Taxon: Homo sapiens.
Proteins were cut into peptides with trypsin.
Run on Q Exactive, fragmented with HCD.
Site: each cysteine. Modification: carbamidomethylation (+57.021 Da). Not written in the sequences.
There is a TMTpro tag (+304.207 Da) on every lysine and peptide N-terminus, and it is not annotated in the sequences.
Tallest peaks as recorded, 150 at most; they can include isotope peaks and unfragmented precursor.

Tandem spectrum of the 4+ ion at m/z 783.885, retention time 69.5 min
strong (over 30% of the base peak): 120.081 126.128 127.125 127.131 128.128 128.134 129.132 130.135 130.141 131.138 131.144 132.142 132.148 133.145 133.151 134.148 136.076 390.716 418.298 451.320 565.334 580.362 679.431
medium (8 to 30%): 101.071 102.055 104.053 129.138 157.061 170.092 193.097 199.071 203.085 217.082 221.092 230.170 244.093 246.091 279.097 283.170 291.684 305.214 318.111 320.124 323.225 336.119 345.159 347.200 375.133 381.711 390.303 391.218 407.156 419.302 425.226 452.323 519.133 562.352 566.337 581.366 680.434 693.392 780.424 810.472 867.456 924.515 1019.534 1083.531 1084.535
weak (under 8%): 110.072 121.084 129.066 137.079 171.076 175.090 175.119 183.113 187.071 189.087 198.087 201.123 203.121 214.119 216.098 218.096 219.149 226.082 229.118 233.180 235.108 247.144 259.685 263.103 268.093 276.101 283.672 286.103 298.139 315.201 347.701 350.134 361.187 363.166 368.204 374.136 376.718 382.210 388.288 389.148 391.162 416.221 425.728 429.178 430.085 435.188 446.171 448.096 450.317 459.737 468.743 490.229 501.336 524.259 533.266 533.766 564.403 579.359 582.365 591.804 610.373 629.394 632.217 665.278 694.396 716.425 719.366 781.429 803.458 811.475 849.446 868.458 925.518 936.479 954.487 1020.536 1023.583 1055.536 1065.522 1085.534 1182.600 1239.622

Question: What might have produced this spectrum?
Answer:
- IM[Oxidation]QSSSEVGYDAMAGDFVNMVEK (confidence 99%)

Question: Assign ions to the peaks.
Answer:
y1	451.320
y2	580.362
y3	679.431
y4	810.472
y5	924.515
y6	1023.583
b1	418.298
b2	565.334
b3	693.392
b4	780.424
b5	867.456
b6	954.487
b7	1083.531
b8	1182.600
b9	1239.622
y2-H2O	562.352
b2-CH4SO	501.336
b3-CH4SO	629.394
b4-CH4SO	716.425
b5-CH4SO	803.458
b5-H2O	849.446
b6-H2O	936.479
b7-CH4SO	1019.534
b7-H2O	1065.522
a1	390.303
a7	1055.536
int(AG)	129.066
int(AM-CO)	175.090
int(DA)	187.071
int(SE-CO)	189.087
int(GY-CO)	193.097
int(QS-H2O)	198.087
int(SE-H2O)	199.071
int(EV-CO)	201.123
int(AM)	203.085
int(VN)	214.119
int(QS)	216.098
int(SE)	217.082
int(NM-CO)	218.096
int(FV-CO)	219.149
int(GY)	221.092
int(EV)	229.118
int(DF-CO)	235.108
int(AGD)	244.093
int(NM)	246.091
int(FV)	247.144
int(DF)	263.103
int(M[Oxidation]Q)	276.101
int(YD)	279.097
int(DAM)	318.111
int(GDF)	320.124
int(GYD)	336.119
int(VNM)	345.159
int(YDA)	350.134
int(FVN)	361.187
int(MAGD)	375.133
int(DAMA)	389.148
int(AGDF)	391.162
int(GYDA)	407.156
int(VGYD)	435.188
Q immonium	101.071
E immonium	102.055
M immonium	104.053
F immonium	120.081
Y immonium	136.076
cleaved tag	305.214
reporter ion	126.128
reporter ion	127.125
reporter ion	127.131
reporter ion	128.128
reporter ion	128.134
reporter ion	129.132
reporter ion	129.138
reporter ion	130.135
reporter ion	130.141
reporter ion	131.138
reporter ion	131.144
reporter ion	132.142
reporter ion	132.148
reporter ion	133.145
reporter ion	133.151
reporter ion	134.148
F immonium iso1	121.084
Y immonium iso1	137.079
b1 iso1	419.302
y1 iso1	452.323
b2 iso1	566.337
y2 iso1	581.366
y2 iso2	582.365
y3 iso1	680.434
b3 iso1	694.396
b4 iso1	781.429
y4 iso1	811.475
b5 iso1	868.458
y5 iso1	925.518
b7-CH4SO iso1	1020.536
b7 iso1	1084.535
b7 iso2	1085.534

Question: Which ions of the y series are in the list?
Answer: y1, y2, y3, y4, y5 and y6.

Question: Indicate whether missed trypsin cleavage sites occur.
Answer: No, none.

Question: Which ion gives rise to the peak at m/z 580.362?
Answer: The annotation at m/z 580.362 is y2, which stands for the last 2 residues (EK), charge 1+.